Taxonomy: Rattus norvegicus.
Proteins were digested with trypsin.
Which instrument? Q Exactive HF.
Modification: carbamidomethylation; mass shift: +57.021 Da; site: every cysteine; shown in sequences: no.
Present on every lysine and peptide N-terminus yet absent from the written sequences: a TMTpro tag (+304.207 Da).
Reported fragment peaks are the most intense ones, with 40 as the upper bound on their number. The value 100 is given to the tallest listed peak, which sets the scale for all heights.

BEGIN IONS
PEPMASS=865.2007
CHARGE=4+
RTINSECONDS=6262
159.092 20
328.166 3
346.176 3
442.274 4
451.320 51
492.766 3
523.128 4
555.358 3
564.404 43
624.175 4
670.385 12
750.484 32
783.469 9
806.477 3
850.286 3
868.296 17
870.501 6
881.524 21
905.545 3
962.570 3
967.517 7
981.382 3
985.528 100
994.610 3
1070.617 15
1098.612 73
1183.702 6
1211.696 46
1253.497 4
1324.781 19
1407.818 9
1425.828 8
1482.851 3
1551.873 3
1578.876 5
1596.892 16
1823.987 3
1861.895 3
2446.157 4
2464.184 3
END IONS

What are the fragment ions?
451.320 -> y1; 564.404 -> y2; 750.484 -> y3; 881.524 -> y4; 994.610 -> y5; 1861.895 -> y12; 442.274 -> b1; 555.358 -> b2; 670.385 -> b3; 783.469 -> b4; 870.501 -> b5; 985.528 -> b6; 1098.612 -> b7; 1211.696 -> b8; 1324.781 -> b9; 1425.828 -> b10; 1482.851 -> b11; 1596.892 -> b12; 2464.184 -> b19; 967.517 -> b6-H2O; 1407.818 -> b10-H2O; 1578.876 -> b12-H2O; 1823.987 -> b14-NH3; 2446.157 -> b19-H2O; 1070.617 -> a7; 1183.702 -> a8; 328.166 -> int(PFT-H2O); 346.176 -> int(PFT); 523.128 -> int(CSCD); 159.092 -> immonium W

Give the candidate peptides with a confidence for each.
{"HLDLSDLILTGNPFTCSCDIMWLK": "99%"}